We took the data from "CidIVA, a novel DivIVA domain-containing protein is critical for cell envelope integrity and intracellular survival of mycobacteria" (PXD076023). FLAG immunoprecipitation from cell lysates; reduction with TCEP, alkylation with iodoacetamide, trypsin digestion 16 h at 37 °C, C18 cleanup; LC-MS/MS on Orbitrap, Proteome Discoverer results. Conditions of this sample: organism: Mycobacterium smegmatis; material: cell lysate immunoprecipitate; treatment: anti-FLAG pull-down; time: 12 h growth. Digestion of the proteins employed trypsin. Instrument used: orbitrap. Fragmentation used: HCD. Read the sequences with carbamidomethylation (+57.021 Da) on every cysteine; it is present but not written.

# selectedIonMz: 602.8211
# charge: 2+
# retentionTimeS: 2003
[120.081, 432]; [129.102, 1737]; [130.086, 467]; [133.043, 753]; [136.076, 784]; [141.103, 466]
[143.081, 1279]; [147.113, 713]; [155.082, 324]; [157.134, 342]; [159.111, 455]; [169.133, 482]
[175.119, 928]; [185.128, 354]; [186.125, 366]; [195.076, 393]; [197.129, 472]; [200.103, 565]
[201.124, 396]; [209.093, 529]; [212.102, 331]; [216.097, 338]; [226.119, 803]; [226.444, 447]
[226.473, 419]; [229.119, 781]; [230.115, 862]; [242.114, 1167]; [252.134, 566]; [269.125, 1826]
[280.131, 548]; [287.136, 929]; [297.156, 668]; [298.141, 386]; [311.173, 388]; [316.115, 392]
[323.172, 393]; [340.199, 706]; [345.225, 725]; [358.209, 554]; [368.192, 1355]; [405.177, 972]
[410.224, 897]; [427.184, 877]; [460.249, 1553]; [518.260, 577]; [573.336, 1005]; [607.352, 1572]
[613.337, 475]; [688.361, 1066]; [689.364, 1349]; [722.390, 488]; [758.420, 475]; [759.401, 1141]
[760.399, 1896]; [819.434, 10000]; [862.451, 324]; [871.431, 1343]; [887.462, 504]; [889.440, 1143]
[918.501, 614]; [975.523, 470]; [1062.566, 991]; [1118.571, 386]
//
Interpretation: AAGSVPDFAITR (prob. 90%); or AAGSVPDFALTR (prob. 10%)
Mods: none | Elemental formula: C53H85N15O17 | Calculated mass: 1203.6248 Da | Mass error: +2.4 ppm | Bond coverage: 7 of 11 | Residues whose order the peaks leave open: F8-T11
Annotated peaks for the leading candidate: 819.434 y7 | 269.125 b4-H2O | 607.352 y5 | 368.192 b5-H2O | 143.081 b2 | 1062.566 y10 | 287.136 b4 | 175.119 y1 | 410.224 y7++ | 918.501 y8 | 200.103 b3 | 722.390 y6 | 120.081 F immonium | 216.097 AGS internal